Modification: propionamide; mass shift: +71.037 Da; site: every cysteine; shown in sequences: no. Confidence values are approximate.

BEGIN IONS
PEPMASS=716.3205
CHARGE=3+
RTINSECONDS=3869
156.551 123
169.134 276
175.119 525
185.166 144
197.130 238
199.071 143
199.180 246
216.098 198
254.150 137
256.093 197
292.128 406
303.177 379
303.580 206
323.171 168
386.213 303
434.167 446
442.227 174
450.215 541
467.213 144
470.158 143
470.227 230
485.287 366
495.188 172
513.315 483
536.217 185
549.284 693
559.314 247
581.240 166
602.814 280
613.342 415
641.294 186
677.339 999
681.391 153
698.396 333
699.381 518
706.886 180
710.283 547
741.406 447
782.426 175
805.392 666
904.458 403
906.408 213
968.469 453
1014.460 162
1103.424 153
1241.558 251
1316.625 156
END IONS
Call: TNW[+31.9898]FEPVGSEYQQVM[+15.9949]QR - very likely, 90%
Molecular formula: C93H135N25O32S
Error: -1.3 ppm
Bond coverage: 12 of 16
Organism: Bos taurus
Observed mass: 2145.940 Da
Order taken from the database: T1-N2, P6-V7, G8-E10
Ion assignments: 677.339 -> y5, 549.284 -> y4, 805.392 -> y6, 710.283 -> b5, 450.215 -> y3, 175.119 -> y1, 968.469 -> y7, 741.406 -> y6-CH4SO, 434.167 -> b3, 613.342 -> y5-CH4SO, 292.128 -> internal YQ, 904.458 -> y7-CH4SO, 303.177 -> y2, 485.287 -> y4-CH4SO, 386.213 -> y3-CH4SO, 169.134 -> internal PV-CO, 1241.558 -> y10, 197.130 -> internal PV, 470.227 -> internal PVGSE, 906.408 -> b7, 216.098 -> b2, 495.188 -> internal W[+31.9898]FE, 581.240 -> b4, 1014.460 -> y16-H2O 2+, 199.071 -> b2-NH3, 254.150 -> internal PVG

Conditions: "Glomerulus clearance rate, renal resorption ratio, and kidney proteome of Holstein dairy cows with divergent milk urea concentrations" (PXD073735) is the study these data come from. This sample is of Bos taurus origin. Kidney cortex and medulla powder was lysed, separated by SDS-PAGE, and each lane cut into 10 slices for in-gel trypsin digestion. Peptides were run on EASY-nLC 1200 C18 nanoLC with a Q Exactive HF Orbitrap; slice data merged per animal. Recorded for this sample: strain: German Holstein; material: kidney cortex and medulla; medium: total mixed ration, 15% crude protein. Digest: trypsin. Note that the instrument was Q Exactive HF.